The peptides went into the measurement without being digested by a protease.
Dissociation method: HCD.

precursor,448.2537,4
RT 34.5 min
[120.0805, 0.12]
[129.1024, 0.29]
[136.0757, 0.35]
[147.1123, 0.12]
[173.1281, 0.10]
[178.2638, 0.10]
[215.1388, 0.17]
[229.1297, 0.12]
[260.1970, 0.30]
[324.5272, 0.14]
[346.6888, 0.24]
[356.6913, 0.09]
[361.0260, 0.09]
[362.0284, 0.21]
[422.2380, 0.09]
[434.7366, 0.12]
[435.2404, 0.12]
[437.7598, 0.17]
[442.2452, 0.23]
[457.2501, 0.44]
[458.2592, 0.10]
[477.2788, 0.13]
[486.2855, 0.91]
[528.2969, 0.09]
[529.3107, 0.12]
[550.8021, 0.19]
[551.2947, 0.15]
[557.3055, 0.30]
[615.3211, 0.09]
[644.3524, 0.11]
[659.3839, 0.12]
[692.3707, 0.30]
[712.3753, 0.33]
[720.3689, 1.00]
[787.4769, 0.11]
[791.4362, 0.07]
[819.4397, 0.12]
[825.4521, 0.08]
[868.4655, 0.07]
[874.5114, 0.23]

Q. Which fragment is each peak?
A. 147.1123 is y1 +K | 260.1970 is y2 +L | 659.3839 is y5 +QRD | 787.4769 is y6 +K | 874.5114 is y7 +S | 437.7598 is y7^2+ | 486.2855 is y8^2+ +P | 324.5272 is y8^3+ | 557.3055 is b5 | 720.3689 is b6 +Y | 819.4397 is b7 +V | 129.1024 is y1-H2O | 477.2788 is y8-H2O^2+ | 644.3524 is y11-NH3^2+ | 173.1281 is a2 | 529.3107 is a5 | 692.3707 is a6 | 791.4362 is a7 | 712.3753 is int PSKQRD | 136.0757 is imm(Y)

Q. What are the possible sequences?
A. SLREAYVPSKQRDLK - very strong

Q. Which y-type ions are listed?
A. y1, y2, y5, y6, y7 and y8.

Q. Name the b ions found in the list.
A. b5, b6 and b7.